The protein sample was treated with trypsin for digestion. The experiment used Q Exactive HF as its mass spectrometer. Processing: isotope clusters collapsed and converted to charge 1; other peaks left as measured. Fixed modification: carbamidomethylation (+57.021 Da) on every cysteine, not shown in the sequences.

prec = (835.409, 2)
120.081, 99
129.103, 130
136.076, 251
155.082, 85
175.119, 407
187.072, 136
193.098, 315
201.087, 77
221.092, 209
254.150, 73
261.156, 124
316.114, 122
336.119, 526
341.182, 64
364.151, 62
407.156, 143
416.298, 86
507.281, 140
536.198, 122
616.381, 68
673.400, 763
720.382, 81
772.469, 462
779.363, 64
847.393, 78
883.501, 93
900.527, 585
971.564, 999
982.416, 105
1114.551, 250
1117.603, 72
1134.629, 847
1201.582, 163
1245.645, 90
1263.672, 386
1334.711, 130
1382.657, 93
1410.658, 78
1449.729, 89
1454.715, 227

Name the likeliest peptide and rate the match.
GYDAEYAQVGAELKR
Match confidence: 99%
Alternatives: none

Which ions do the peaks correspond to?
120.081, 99 none
129.103, 130 none
136.076, 251 imm. Y
155.082, 85 none
175.119, 407 y1
187.072, 136 internal DA
193.098, 315 a2
201.087, 77 internal AE
221.092, 209 b2
254.150, 73 none
261.156, 124 none
316.114, 122 internal DAE
336.119, 526 b3
341.182, 64 none
364.151, 62 internal AEY
407.156, 143 b4
416.298, 86 y3
507.281, 140 none
536.198, 122 b5
616.381, 68 y5
673.400, 763 y6
720.382, 81 none
772.469, 462 y7
779.363, 64 none
847.393, 78 none
883.501, 93 y8-NH3
900.527, 585 y8
971.564, 999 y9
982.416, 105 none
1114.551, 250 none
1117.603, 72 y10-NH3
1134.629, 847 y10
1201.582, 163 none
1245.645, 90 none
1263.672, 386 y11
1334.711, 130 y12
1382.657, 93 none
1410.658, 78 none
1449.729, 89 y13
1454.715, 227 none